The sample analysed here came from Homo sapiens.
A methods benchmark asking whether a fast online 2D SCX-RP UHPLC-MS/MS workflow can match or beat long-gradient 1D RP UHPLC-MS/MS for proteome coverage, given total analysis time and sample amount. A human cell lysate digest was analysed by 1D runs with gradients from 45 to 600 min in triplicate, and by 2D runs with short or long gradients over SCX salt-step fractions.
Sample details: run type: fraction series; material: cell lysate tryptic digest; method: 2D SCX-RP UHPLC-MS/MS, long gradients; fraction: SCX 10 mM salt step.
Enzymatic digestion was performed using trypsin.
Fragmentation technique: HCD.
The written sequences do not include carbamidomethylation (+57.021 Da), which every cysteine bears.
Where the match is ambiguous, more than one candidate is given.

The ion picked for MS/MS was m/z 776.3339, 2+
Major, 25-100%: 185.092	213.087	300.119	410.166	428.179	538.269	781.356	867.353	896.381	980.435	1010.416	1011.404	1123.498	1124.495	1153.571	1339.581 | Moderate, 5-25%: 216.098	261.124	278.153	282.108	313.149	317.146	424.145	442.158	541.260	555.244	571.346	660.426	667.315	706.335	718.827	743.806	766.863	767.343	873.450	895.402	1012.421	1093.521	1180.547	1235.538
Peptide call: DPSQIDN(deam)NEPYMK
How sure: highly likely, 90%
Next best: DPSQIDNN(deam)EPYMK, less likely, 5%
The site of the modification is ambiguous.
Modified residues: deamidation on N7
Molecular formula: C65H98N16O26S
Calculated mass: 1550.6559 Da
Explained intensity: 63%
Bonds covered: 10 of 12
From protein: Eukaryotic translation initiation factor 3 subunit I (EIF3I, Q13347)
Organism: Homo sapiens
Observed mass: 1550.653 Da
Order not fixed by the main ion series: P10-Y11, M12-K13
Annotated peaks under the best match:
278.153	y2
538.269	y4
667.315	y5
781.356	y6
896.381	y7
1011.404	y8
1124.495	y9
1339.581	y11
718.827	y12 2+
213.087	b2
300.119	b3
428.179	b4
541.260	b5
261.124	y2-NH3
1235.538	y10-NH3
282.108	b3-H2O
410.166	b4-H2O
867.353	b8-H2O
185.092	a2
216.098	internal SQ
313.149	internal PSQ